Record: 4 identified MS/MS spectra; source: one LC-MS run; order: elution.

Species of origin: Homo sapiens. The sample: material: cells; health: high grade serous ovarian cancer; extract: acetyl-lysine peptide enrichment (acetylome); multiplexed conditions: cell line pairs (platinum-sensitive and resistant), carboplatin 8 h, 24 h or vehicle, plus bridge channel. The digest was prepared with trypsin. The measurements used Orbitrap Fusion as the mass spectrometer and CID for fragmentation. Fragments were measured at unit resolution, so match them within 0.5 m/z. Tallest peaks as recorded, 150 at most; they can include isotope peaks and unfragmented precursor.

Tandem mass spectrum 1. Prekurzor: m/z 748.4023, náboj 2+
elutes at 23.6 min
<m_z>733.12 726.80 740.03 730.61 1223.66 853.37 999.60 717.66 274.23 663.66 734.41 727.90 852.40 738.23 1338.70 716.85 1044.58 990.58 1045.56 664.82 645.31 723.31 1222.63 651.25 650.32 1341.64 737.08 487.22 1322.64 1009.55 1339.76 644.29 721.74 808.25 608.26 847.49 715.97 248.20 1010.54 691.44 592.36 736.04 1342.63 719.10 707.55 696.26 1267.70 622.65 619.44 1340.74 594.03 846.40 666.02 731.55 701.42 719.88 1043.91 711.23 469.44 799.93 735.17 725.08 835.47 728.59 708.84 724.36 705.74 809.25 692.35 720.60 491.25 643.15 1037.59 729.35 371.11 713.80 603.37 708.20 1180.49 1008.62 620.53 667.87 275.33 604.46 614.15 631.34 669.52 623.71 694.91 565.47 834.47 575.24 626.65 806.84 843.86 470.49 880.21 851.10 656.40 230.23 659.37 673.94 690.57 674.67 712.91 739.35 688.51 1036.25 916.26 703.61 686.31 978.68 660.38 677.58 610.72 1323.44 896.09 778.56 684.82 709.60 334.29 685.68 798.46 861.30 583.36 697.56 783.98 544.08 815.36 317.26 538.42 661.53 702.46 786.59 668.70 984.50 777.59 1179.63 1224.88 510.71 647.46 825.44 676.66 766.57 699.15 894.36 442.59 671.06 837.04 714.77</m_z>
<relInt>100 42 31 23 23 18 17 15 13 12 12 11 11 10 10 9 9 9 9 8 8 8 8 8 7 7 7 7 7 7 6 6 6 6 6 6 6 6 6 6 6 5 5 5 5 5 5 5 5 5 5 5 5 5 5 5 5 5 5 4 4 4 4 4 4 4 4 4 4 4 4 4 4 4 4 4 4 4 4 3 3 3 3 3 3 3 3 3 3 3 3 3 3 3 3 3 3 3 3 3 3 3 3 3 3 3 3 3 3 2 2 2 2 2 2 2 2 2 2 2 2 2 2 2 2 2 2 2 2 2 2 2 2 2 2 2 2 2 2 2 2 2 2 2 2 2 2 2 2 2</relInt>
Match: (tmt)-SK(ac)YTTPSGEVR
Certainty: 90%
Close rivals: none
Mods: a TMT 6/10/11-plex tag on the N-terminus and acetylation on K2; Precursor mass error: +1.3 ppm; Backbone bonds with an ion: 5 of 10; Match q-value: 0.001
Peak labels: 274.23 = y(2) | 644.29 = y(6) | 846.40 = y(8) | 1009.55 = y(9) | 1179.63 = y(10) | 317.26 = b(1) | 487.22 = b(2) | 650.32 = b(3) | 852.40 = b(5) | 1222.63 = b(9) | 734.41 = b(4)-NH3 | 834.47 = b(5)-H2O | 835.47 = b(5)-NH3

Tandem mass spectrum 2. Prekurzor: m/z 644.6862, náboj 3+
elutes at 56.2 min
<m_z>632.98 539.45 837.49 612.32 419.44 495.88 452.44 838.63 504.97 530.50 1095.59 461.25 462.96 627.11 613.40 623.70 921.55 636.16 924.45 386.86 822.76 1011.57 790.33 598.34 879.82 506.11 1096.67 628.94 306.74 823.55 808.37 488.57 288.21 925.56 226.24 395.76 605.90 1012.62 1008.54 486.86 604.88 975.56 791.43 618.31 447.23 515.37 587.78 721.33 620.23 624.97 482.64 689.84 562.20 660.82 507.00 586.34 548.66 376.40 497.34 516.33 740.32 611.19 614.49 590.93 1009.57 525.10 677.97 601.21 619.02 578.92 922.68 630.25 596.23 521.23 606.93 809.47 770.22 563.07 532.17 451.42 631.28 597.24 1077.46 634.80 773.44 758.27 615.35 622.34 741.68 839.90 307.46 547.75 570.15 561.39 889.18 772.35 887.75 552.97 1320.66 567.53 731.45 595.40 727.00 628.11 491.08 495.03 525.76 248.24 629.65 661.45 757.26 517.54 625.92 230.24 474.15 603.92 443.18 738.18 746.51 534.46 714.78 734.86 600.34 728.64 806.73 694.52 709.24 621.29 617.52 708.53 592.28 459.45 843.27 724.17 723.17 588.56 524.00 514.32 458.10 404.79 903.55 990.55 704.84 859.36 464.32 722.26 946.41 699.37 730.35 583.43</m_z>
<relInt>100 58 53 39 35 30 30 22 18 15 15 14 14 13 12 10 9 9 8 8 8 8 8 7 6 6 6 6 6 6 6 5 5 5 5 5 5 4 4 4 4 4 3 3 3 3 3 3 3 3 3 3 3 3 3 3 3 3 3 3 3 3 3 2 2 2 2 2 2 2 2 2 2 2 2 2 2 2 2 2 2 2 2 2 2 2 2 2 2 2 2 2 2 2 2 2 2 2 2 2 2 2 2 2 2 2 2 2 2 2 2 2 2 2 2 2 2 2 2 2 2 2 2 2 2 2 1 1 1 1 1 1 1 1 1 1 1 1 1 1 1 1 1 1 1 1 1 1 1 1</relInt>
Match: (tmt)-AMSTTSISSPQPGK(ac)LR
Certainty: 99%
Close rivals: none
Mods: a TMT 6/10/11-plex tag on the N-terminus and acetylation on K14; Precursor mass error: +1.0 ppm; Backbone bonds with an ion: 9 of 15; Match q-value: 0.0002
Peak labels: 288.21 = y(2) | 515.37 = y(4) | 612.32 = y(5) | 837.49 = y(7) | 419.44 = y(7)++ | 924.45 = y(8) | 462.96 = y(8)++ | 1011.57 = y(9) | 620.23 = b(4) | 721.33 = b(5) | 808.37 = b(6) | 921.55 = b(7) | 461.25 = b(7)++ | 1008.54 = b(8) | 504.97 = b(8)++ | 1095.59 = b(9) | 660.82 = b(11)++ | 822.76 = b(14)++ | 495.88 = b(8)-H2O++ | 539.45 = b(9)-H2O++ | 613.40 = y(5) isotope | 621.29 = b(4) isotope | 722.26 = b(5) isotope | 809.47 = b(6) isotope | 838.63 = y(7) isotope | 922.68 = b(7) isotope | 925.56 = y(8) isotope | 1009.57 = b(8) isotope | 1012.62 = y(9) isotope | 1096.67 = b(9) isotope

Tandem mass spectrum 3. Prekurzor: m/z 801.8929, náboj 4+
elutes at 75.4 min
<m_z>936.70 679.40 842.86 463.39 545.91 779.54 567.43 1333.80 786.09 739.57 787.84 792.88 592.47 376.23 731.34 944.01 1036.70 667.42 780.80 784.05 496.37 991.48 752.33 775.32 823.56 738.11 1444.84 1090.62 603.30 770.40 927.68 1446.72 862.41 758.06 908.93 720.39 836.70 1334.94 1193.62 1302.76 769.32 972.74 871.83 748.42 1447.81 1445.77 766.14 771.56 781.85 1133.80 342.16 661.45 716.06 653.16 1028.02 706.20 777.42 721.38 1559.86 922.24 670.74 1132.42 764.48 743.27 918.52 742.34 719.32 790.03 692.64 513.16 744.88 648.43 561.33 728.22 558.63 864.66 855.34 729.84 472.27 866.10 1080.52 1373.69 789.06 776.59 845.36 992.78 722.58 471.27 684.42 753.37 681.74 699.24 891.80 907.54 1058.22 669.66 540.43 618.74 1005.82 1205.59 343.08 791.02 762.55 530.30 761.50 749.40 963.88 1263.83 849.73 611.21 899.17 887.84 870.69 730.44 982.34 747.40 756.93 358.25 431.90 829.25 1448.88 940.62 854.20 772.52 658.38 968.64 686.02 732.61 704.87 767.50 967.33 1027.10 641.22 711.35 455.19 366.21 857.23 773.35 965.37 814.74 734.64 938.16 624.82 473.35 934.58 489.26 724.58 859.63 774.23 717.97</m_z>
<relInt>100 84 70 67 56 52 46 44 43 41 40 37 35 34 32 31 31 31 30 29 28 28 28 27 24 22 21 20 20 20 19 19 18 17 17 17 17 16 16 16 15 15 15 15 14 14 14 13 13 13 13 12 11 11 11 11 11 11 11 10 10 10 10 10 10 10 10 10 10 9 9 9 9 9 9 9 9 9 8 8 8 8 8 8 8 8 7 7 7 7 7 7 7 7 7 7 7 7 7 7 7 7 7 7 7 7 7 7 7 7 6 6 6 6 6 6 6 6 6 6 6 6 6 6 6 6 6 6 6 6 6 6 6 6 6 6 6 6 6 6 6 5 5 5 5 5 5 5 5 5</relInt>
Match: (tmt)-MEAK(ac)MEVDQPEPADTQPEDISESK(tmt)
Certainty: 99%
Close rivals: none
Mods: a TMT 6/10/11-plex tag on the N-terminus, acetylation on K4 and a TMT 6/10/11-plex tag on K24; Precursor mass error: +5.3 ppm; Backbone bonds with an ion: 18 of 23; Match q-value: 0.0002
Peak labels: 376.23 = y(1) | 463.39 = y(2) | 592.47 = y(3) | 679.40 = y(4) | 907.54 = y(6) | 1133.80 = y(8) | 567.43 = y(8)++ | 739.57 = y(11)++ | 823.56 = y(13)++ | 936.70 = y(15)++ | 1058.22 = y(17)++ | 561.33 = b(3) | 731.34 = b(4) | 862.41 = b(5) | 991.48 = b(6) | 496.37 = b(6)++ | 1090.62 = b(7) | 545.91 = b(7)++ | 1205.59 = b(8) | 603.30 = b(8)++ | 1333.80 = b(9) | 667.42 = b(9)++ | 716.06 = b(10)++ | 1559.86 = b(11) | 780.80 = b(11)++ | 864.66 = b(13)++ | 922.24 = b(14)++ | 972.74 = b(15)++ | 1263.83 = b(20)++ | 661.45 = y(4)-H2O | 472.27 = b(2)-H2O | 1036.70 = y(7) or b(16)++ | 1334.94 = b(9) isotope

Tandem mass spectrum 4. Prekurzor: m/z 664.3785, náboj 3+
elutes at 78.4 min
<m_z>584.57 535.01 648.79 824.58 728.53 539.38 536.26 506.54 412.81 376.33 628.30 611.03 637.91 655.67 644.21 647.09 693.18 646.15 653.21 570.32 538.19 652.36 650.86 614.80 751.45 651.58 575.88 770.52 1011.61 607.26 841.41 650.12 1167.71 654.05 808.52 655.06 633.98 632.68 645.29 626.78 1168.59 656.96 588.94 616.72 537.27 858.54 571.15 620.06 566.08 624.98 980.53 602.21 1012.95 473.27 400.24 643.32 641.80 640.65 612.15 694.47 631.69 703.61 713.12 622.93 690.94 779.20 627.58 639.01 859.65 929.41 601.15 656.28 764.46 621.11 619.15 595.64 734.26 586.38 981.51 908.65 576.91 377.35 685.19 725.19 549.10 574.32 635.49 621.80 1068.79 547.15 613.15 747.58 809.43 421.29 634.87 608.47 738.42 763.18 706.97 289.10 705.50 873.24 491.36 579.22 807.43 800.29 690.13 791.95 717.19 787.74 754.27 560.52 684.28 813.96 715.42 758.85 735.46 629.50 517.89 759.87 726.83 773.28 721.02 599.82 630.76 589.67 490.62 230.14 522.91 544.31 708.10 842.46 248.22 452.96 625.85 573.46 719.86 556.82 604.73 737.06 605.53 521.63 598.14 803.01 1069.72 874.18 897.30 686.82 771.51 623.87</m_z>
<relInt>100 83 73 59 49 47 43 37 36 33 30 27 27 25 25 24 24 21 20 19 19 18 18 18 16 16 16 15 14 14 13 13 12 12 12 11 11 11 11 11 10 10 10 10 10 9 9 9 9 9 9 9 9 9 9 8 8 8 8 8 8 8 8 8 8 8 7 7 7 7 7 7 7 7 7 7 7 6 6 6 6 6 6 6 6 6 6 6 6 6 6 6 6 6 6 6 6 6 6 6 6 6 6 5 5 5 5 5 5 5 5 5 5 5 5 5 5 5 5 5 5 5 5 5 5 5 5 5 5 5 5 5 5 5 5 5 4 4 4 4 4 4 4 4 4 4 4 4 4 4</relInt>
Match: (tmt)-LGVATVAK(ac)GVC(cam)GAC(cam)K(tmt)
Certainty: 99%
Close rivals: none
Mods: a TMT 6/10/11-plex tag on the N-terminus, acetylation on K8, carbamidomethylation on C11, carbamidomethylation on C14 and a TMT 6/10/11-plex tag on K15; Precursor mass error: +1.4 ppm; Backbone bonds with an ion: 10 of 14; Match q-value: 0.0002
Peak labels: 376.33 = y(1) | 536.26 = y(2) | 607.26 = y(3) | 824.58 = y(5) | 980.53 = y(7) | 400.24 = b(2) | 570.32 = b(4) | 770.52 = b(6) | 841.41 = b(7) | 1011.61 = b(8) | 506.54 = b(8)++ | 1068.79 = b(9) | 535.01 = b(9)++ | 1167.71 = b(10) | 584.57 = b(10)++ | 693.18 = b(12)++ | 728.53 = b(13)++ | 808.52 = b(14)++ | 377.35 = y(1) isotope | 537.27 = y(2) isotope | 571.15 = b(4) isotope | 771.51 = b(6) isotope | 842.46 = b(7) isotope | 981.51 = y(7) isotope | 1069.72 = b(9) isotope | 1168.59 = b(10) isotope